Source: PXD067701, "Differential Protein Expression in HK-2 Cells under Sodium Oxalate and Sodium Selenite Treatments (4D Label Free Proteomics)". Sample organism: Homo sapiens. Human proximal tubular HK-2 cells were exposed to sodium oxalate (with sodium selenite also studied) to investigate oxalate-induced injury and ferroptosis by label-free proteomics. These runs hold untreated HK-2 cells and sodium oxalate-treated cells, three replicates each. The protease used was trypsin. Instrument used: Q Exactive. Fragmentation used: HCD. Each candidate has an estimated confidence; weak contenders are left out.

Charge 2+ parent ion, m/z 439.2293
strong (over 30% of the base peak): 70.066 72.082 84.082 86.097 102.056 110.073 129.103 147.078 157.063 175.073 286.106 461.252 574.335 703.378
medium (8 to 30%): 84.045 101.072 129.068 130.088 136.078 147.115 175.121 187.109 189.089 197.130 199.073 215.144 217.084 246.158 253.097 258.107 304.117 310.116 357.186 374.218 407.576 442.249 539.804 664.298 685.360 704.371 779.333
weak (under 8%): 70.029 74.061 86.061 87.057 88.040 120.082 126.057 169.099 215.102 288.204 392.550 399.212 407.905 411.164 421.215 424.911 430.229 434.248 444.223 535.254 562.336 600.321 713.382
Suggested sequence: SSELSQAR
Match probability: 99%
Runners-up: none
Calculated mass: 876.4301 Da
From protein: Ezrin (EZR, P15311)
Specificity: one end was not made by the enzyme
Labelled peaks: 84.045 immonium E-H2O; 86.097 immonium L/I; 101.072 immonium Q; 102.056 immonium E; 147.078 a2; 157.063 b2-H2O; 175.073 b2; 175.121 y1; 189.089 internal SE-CO; 199.073 internal SE-H2O; 217.084 internal SE; 246.158 y2; 286.106 b3-H2O; 304.117 b3; 374.218 y3; 444.223 y4-NH3; 461.252 y4; 574.335 y5; 703.378 y6